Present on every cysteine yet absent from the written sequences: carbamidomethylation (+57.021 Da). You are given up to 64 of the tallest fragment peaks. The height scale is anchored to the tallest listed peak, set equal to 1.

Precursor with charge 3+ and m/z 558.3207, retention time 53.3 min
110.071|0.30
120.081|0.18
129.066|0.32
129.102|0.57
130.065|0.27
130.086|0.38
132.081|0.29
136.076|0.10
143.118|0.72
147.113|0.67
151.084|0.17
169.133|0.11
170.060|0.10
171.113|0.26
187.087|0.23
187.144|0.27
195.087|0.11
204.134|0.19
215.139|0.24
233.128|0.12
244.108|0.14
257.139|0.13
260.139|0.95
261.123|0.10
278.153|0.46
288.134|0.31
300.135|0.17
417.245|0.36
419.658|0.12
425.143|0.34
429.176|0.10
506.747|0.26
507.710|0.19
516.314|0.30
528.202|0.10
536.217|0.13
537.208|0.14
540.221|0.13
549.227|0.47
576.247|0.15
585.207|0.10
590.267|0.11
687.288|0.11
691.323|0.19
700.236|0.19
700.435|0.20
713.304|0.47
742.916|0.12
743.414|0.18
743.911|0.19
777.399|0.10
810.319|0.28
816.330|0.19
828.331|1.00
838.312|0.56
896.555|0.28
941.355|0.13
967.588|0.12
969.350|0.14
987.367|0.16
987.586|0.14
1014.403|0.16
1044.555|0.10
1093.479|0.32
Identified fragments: y1 = 147.113, y2 = 204.134, y5 = 417.245, y6 = 516.314, y8 = 700.435, y10 = 896.555, y11 = 967.588, b2 = 171.113, b8 = 777.399, b11 = 1044.555, y1-H2O = 129.102, y1-NH3 = 130.086, y16-NH3++ = 743.414, a2 = 143.118, imm(H) = 110.071, y16-NH3++ iso1 = 743.911
Best hit: AVQNVGHAPVAIVGGVGK
Est. probability: 0.99
Alternative assignments: none found
PTMs: none
Molecular formula: C74H125N23O21
Error: -1.1 ppm
Share of listed intensity explained: 30%
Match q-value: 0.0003
Protein: Ca2-dependent lipid-binding protein CLB1/vesicle protein vp115/Granuphilin A, contains C2 domain (A0A0F7SPG2)
Residues: 1215-1232
Organism: Phaffia rhodozyma
Measured neutral mass: 1671.940 Da

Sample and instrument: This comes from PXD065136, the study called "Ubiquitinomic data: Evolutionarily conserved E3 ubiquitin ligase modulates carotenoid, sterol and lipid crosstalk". Origin (species): Phaffia rhodozyma. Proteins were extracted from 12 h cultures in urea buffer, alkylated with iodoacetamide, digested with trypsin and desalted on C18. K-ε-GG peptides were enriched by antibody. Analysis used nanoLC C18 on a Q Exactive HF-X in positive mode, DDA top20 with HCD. Conditions of this sample: strain: CBS 6938; material: cells; time: 12 h culture; extract: K-ε-GG ubiquitin remnant peptide enrichment. The proteins underwent trypsin digestion. Spectra were acquired by HCD fragmentation; the instrument was Q Exactive HF-X.